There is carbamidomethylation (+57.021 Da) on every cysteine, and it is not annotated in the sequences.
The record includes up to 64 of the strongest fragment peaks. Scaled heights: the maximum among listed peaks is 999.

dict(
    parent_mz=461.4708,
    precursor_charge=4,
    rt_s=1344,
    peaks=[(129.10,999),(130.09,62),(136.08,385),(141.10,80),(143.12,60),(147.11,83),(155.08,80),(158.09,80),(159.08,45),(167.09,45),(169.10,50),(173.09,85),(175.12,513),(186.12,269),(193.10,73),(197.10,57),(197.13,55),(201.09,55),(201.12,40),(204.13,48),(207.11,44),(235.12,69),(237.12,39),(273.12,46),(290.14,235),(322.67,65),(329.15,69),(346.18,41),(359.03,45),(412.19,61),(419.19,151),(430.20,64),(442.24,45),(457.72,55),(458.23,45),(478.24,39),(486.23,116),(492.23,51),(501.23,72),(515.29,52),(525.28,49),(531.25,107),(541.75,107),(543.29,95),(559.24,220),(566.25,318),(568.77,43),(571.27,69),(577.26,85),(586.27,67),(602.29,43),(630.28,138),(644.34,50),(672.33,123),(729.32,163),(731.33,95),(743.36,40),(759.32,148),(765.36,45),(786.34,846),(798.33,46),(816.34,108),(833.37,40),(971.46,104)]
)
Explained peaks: 136.08 Y immonium, 143.12 a2, 158.09 y1-NH3, 173.09 int(EA-CO), 175.12 y1, 186.12 int(GK), 201.09 int(EA), 273.12 y2-NH3, 290.14 y2, 329.15 int(GRD), 419.19 y3, 430.20 int(GRDT), 442.24 b4, 457.72 y7++, 486.23 y8++, 515.29 a5, 525.28 b5-H2O, 541.75 y9-H2O++, 543.29 b5, 566.25 y4, 577.26 y15+++, 586.27 y10++, 644.34 a6, 672.33 b6, 729.32 y5, 743.36 b7, 786.34 y6, 971.46 y8
Assignment: IGRDTEAEGKGYFEDR, 0.99
Mods: none
Calculated mass: 1841.8544 Da
Precursor mass error: -0.2 ppm
Matched intensity: 56%
Bond coverage: 13 of 15
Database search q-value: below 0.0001
Order taken from the database: G2-D4

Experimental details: Species sampled: Phaeodactylum tricornutum. Recorded for this sample: material: cells. The enzyme used for digestion was trypsin. Run on Q Exactive Plus.